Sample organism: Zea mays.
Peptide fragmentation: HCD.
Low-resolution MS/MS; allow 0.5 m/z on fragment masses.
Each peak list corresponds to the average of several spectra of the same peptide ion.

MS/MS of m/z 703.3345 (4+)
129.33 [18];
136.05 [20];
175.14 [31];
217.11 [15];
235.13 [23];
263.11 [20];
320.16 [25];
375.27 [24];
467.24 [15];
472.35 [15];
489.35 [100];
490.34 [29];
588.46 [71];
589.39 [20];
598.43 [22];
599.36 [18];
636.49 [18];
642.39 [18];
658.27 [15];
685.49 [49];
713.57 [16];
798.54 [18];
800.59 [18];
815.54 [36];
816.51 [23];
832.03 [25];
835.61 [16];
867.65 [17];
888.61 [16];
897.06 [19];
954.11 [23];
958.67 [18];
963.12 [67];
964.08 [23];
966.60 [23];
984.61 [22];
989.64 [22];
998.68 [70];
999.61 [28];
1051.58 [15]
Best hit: FDGM[Oxidation]LTIDVHDHPDGGSNALNVNSLR
Posterior probability: 90%
PTMs: oxidation on M4 | Chemical formula: C118H184N36O42S | Intensity explained: 63% | Bonds covered: 10 of 25 | Order not fixed by the main ion series: L5-N18, L20-N21, S24-L25
Annotation: 489.35 (y4+), 588.46 (y5+), 998.68 (b19++), 963.12 (b18++), 815.54 (y7+), 175.14 (y1+), 490.34 (y4+ isotope), 320.16 (b3+), 375.27 (y3+), 816.51 (y7+ isotope), 235.13 (a2+), 954.11 (b18-H2O++), 989.64 (b19-H2O++), 263.11 (b2+), 589.39 (y5+ isotope), 897.06 (b17-H2O++), 642.39 (b18+++), 798.54 (y7-NH3+), 888.61 (y25+++), 472.35 (y4-NH3+), 467.24 (b4+)